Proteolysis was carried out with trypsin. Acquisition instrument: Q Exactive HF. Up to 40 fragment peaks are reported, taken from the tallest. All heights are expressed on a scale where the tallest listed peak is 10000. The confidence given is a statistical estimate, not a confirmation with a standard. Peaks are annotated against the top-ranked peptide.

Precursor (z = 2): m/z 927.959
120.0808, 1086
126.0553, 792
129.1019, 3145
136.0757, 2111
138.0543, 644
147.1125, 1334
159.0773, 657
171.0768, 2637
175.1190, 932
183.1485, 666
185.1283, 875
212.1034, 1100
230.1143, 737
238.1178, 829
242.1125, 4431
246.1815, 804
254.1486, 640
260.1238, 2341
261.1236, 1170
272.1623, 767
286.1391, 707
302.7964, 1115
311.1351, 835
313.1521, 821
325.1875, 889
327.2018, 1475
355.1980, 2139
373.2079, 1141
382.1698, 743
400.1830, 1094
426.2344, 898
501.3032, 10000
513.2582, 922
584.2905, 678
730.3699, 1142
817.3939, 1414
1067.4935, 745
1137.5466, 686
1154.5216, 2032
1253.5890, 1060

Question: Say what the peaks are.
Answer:
y1 147.1125
y2 246.1815
y5 501.3032
y8 730.3699
y9 817.3939
y11 1067.4935
y12 1154.5216
y13 1253.5890
b3 260.1238
b4 373.2079
y1-18 129.1019
b2-18 171.0768
b3-18 242.1125
b4-18 355.1980
b5-18 426.2344
b6-18 513.2582
internal SA 159.0773
internal AL 185.1283
internal ASA-18 212.1034
internal ASA 230.1143
Y immonium 136.0757

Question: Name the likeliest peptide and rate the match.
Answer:
1. TSALASAVSSYSGGDPSAVK (0.99)

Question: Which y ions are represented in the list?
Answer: y1, y2, y5, y8, y9, y11, y12 and y13.

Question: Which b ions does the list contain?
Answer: b3 and b4.

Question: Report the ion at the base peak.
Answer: m/z 501.3032 corresponds to y5, i.e. the last 5 residues (PSAVK), charge 1+.